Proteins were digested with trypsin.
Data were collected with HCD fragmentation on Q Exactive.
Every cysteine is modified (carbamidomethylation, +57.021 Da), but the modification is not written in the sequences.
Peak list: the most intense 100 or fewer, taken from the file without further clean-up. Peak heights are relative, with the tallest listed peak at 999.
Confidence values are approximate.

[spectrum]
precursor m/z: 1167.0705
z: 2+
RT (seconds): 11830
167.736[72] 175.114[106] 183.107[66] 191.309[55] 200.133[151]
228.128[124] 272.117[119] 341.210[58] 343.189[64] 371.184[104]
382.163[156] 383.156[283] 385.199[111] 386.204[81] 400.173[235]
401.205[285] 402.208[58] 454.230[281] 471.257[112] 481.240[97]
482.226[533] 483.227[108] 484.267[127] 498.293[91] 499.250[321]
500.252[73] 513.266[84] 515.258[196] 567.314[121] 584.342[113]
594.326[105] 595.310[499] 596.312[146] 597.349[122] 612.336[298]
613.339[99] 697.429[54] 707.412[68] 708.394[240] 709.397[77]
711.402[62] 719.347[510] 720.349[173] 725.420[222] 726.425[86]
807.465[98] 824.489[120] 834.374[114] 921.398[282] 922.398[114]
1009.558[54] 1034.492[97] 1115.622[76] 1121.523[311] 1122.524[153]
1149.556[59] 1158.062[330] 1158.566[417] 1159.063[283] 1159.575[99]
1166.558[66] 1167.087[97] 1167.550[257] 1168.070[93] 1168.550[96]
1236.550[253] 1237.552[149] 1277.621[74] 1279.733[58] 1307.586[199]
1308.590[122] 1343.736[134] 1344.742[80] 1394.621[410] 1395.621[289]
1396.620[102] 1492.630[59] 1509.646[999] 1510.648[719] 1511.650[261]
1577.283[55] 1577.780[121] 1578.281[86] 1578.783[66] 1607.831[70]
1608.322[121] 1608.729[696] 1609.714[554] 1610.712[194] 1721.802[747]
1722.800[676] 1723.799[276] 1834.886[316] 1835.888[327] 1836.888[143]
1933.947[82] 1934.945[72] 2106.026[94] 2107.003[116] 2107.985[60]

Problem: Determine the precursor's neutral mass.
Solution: In daltons, 2332.126, from (m/z − 1.00728) × 2.

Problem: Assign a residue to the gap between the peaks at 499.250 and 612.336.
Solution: A difference of 113.086 is observed; it matches leucine or isoleucine (L/I), residue mass 113.084.

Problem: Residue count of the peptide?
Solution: 22 residues in total.

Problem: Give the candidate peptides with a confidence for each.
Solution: QVGDVILVDSADSLSDGFNPER
Conf.: 99%

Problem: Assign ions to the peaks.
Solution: b4-NH3 383.156; a5 471.257; b5-H2O 481.240; b5-NH3 482.226; b5-NH3 13C 483.227; b5 499.250; b5 13C 500.252; y4 515.258; a6 584.342; b6-H2O 594.326; b6-NH3 595.310; b6-NH3 13C 596.312; b6 612.336; b6 13C 613.339; a7 697.429; b7-H2O 707.412; b7-NH3 708.394; b7-NH3 13C 709.397; y6 719.347; y6 13C 720.349; b7 725.420; b7 13C 726.425; b8-NH3 807.465; b8 824.489; y7 834.374; y8 921.398; y8 13C 922.398; y9 1034.492; y10 1121.523; y10 13C 1122.524; precursor-H2O^2+ 1158.062; precursor-H2O^2+ 13C 1158.566; precursor-H2O^2+ 13C2 1159.063; y11 1236.550; y11 13C 1237.552; y12 1307.586; y12 13C 1308.590; y13 1394.621; y13 13C 1395.621; y13 13C2 1396.620; y14-NH3 1492.630; y14 1509.646; y14 13C 1510.648; y14 13C2 1511.650; y16 1721.802; y16 13C 1722.800; y16 13C2 1723.799; y17 1834.886; y17 13C 1835.888; y17 13C2 1836.888; y18 1933.947; y18 13C 1934.945

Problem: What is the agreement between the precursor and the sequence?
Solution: The theoretical value, m/z 1167.0664, yields a relative error of +3.5 ppm.

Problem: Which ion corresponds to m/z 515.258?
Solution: Assignment for m/z 515.258: y4, i.e. the last 4 residues (NPER), charge 1+.